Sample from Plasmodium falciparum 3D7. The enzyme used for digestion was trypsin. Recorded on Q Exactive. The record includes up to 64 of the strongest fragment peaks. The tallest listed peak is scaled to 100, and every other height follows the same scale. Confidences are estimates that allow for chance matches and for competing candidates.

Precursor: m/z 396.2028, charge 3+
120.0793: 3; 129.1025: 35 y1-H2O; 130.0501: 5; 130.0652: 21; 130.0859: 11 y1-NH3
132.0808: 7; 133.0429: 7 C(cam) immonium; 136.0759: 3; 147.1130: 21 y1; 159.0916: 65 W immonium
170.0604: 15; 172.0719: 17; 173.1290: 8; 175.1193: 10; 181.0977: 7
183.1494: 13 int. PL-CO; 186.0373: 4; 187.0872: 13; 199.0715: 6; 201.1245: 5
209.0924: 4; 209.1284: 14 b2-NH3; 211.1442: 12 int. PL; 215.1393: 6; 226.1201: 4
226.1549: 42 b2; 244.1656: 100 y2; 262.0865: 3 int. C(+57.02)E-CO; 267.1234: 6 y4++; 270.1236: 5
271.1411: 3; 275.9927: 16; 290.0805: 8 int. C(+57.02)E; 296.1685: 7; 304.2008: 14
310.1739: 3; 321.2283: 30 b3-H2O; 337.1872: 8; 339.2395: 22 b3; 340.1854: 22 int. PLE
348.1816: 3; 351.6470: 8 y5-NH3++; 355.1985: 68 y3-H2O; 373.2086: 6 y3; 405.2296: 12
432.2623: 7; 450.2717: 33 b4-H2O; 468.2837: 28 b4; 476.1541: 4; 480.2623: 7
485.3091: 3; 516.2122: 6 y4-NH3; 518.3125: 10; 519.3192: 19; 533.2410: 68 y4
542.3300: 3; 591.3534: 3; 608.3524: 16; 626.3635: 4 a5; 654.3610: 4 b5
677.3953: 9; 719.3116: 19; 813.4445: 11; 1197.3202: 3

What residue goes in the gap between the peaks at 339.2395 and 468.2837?
The gap is 129.0442, which matches glutamate (E), residue mass 129.0426.

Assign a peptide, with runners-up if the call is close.
KPLEWC(+57.02)EPK
Estimated probability: 0.99
Other contenders: nothing close

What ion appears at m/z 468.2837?
The ion b4 accounts for m/z 468.2837: the first 4 residues (KPLE), charge 1+.

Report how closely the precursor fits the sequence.
The calculated m/z equals 396.2024; accordingly, the error equals +1.1 ppm.

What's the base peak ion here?
The signal at m/z 244.1656 is annotated y2: the last 2 residues (PK), charge 1+.

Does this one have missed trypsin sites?
None.